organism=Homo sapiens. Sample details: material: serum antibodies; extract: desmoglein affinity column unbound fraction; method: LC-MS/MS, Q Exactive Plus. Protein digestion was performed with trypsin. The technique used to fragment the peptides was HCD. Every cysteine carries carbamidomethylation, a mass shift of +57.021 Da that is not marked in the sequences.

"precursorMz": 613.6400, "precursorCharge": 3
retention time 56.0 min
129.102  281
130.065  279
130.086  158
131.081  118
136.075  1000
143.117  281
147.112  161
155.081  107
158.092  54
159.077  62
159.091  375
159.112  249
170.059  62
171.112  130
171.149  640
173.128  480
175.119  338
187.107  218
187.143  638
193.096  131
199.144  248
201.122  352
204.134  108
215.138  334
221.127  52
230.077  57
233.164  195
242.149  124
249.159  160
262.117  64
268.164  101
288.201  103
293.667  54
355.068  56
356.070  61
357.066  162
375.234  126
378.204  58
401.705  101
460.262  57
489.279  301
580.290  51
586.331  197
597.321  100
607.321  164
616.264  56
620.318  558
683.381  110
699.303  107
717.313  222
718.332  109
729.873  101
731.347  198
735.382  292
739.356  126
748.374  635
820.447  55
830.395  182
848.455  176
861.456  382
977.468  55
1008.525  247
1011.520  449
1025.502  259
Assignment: (ac)-DNSKNTLYLQMNSLR
Match confidence: 0.90
Competing matches: DNSK(ac)NTLYLQMNSLR - 0.10
Positional isomers that this scan does not fully resolve.
Modifications: acetylation on the N-terminus
Precursor mass error: -0.6 ppm
Explained intensity: 28%
Bonds covered: 7 of 14
Observed mass: 1837.898 Da
Ion assignments (top candidate): 136.075 is immonium Y | 748.374 is y(6) | 620.318 is y(5) | 861.456 is y(7) | 175.119 is y(1) | 489.279 is y(4) | 731.347 is y(6)-NH3 | 375.234 is y(3) | 288.201 is y(2) | 378.204 is TLY internal | 158.092 is y(1)-NH3